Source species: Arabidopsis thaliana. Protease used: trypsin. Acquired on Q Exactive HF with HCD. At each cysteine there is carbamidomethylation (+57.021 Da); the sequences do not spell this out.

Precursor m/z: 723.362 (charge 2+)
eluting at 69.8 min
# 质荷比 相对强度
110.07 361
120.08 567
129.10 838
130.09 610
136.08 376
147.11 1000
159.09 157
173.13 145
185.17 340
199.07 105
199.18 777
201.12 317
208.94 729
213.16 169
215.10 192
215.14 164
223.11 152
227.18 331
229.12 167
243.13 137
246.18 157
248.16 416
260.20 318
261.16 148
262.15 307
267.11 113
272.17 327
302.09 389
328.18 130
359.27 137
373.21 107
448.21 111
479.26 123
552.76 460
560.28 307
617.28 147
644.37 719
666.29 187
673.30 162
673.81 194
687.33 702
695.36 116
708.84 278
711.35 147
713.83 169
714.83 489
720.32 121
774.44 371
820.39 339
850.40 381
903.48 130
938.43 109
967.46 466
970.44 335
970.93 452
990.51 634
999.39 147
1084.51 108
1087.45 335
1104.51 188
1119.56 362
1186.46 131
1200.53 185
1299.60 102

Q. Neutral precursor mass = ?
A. Computed: 1444.709 Da. Method: (m/z − 1.00728) × 2.

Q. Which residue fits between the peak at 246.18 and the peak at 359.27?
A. They sit 113.09 apart, and that matches leucine or isoleucine (L/I) (residue mass 113.08).

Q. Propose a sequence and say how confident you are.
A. VLEHFDACDLVK (confidence 90%)

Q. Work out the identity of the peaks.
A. 147.11 = y1; 246.18 = y2; 359.27 = y3; 820.39 = y7; 967.46 = y8; 1104.51 = y9; 552.76 = y9++; 617.28 = y10++; 213.16 = b2; 479.26 = b4; 1087.45 = b9; 1200.53 = b10; 1299.60 = b11; 129.10 = y1-H2O; 130.09 = y1-NH3; 185.17 = a2; 328.18 = internal DLV; 110.07 = immonium H; 120.08 = immonium F

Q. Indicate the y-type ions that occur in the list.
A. y1, y2, y3, y7, y8, y9 and y10.